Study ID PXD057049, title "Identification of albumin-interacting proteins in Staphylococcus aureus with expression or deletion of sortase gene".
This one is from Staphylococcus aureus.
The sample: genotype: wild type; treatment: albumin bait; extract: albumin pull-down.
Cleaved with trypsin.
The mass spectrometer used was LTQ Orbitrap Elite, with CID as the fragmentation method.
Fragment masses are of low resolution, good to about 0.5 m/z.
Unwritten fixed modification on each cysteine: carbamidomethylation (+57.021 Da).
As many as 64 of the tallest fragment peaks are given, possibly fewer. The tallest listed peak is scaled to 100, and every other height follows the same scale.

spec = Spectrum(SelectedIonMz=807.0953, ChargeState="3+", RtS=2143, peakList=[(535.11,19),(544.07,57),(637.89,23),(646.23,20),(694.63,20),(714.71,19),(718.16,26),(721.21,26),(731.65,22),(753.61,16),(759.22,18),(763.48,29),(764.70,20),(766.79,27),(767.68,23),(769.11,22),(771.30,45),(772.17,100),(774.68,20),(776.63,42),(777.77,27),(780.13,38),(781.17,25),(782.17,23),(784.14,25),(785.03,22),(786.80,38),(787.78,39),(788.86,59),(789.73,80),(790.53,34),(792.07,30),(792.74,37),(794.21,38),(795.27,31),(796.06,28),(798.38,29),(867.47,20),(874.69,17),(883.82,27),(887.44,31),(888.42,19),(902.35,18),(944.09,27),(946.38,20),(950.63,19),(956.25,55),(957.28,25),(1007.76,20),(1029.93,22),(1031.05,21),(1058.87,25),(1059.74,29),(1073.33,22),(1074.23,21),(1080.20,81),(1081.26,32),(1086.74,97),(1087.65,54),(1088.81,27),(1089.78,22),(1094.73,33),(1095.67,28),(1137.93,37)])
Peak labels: none made
Top candidate: no peptide assigned
Neutral mass: 2418.264 Da